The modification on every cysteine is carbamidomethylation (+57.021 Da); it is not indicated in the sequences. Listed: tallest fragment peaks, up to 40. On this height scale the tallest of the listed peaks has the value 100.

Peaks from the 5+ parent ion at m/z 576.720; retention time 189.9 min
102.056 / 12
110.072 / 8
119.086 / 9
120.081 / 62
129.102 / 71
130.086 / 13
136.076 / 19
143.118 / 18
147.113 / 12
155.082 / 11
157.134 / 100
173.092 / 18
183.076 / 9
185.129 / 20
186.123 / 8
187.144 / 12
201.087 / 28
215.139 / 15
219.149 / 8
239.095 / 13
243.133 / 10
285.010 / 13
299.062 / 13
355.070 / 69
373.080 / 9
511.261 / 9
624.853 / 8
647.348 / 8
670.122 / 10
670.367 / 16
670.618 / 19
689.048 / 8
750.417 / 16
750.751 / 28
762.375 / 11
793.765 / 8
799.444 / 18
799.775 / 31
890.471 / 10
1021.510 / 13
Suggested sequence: ALEAVFGKYGRIVEVLLMKDRETNK (confidence 0.90)
Modified residues: none
Monoisotopic mass: 2878.5739 Da
Matched intensity: 68%
Cleavages seen: 8 of 24
Organism: Homo sapiens
Observed mass: 2878.564 Da
Residues the ladder does not order: A1-L2, E3-V5, G7-L17, R21-N24
Peak labels: imm(E) (102.056), imm(F) (120.081), y1-H2O (129.102), y1-NH3 (130.086), imm(Y) (136.076), y1 (147.113), a2 (157.134), y3-NH3^2 (173.092), int EA-H2O (183.076), b2 (185.129), int GK (186.123), int EA (201.087), int LE-CO (215.139), int LE (243.133), y8^2 (511.261), y5 (647.348), y19^3 (750.417), y19^3 isotope (750.751), y6 (762.375), y20^3 (799.444), y20^3 isotope (799.775), y7 (890.471), y8 (1021.510)

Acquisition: The sample under study is from Homo sapiens. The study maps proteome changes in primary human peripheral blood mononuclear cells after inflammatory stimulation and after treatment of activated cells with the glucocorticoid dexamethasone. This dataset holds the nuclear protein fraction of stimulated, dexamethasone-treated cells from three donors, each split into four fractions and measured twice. Digestion protease: trypsin. Acquired with HCD fragmentation.